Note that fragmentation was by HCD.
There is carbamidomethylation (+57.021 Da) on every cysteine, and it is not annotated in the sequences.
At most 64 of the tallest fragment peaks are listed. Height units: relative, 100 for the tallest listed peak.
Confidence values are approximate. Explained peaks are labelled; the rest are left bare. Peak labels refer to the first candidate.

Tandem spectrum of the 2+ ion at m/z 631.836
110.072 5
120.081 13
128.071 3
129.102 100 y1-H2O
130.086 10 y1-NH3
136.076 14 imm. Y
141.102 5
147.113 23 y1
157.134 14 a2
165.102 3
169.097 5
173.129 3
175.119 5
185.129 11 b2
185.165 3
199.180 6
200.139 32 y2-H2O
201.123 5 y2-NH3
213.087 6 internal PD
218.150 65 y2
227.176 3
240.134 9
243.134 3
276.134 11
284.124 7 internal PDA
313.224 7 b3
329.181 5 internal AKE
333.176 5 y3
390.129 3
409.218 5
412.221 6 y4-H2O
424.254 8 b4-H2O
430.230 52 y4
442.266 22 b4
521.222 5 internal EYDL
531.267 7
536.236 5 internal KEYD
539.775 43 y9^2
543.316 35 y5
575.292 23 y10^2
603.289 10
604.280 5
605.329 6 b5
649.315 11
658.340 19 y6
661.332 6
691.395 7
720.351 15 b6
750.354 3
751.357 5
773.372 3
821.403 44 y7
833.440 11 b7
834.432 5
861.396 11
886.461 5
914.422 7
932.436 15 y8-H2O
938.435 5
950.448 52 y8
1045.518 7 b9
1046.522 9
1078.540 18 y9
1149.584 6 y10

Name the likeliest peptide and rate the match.
IAKEYDLPDAK [0.99]

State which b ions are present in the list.
b2, b3, b4, b5, b6, b7 and b9.

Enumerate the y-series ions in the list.
y1, y2, y3, y4, y5, y6, y7, y8, y9 and y10.

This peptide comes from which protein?
Outer dynein arm-docking complex subunit 4 (ODAD4, Q96NG3), residues 349 to 359.

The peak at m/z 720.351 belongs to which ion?
m/z 720.351 is labelled b6, which refers to the first 6 residues (IAKEYD), charge 1+.